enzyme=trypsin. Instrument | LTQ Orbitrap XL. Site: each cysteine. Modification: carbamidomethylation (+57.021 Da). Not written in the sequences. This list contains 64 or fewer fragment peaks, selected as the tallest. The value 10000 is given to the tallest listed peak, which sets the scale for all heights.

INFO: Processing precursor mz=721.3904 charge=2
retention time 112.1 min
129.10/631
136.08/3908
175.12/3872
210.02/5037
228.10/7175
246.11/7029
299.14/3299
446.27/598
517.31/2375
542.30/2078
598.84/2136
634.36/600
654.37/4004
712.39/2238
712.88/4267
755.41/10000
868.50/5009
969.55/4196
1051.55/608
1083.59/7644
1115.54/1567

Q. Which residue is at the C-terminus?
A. R (arginine).

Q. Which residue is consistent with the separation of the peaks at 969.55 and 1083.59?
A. For a gap of 114.04, the match is asparagine (N), with residue mass 114.04.

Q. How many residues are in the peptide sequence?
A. The peptide is 14 residues long.

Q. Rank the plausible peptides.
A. SSALNTLTHASLAR (very high)

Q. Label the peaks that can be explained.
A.
175.12	y1
228.10	b3-H2O
246.11	b3
446.27	y4
517.31	y5
542.30	y10²⁺
598.84	y11²⁺
634.36	y12²⁺
654.37	y6
712.39	prec-H2O²⁺
712.88	prec-NH3²⁺
755.41	y7
868.50	y8
969.55	y9
1083.59	y10

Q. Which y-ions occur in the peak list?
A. y1, y4, y5, y6, y7, y8, y9, y10, y11 and y12.

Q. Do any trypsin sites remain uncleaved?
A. No missed sites.

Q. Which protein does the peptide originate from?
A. Probable GTP-binding protein EngB (engB, Q88RK5), residues 45 to 58.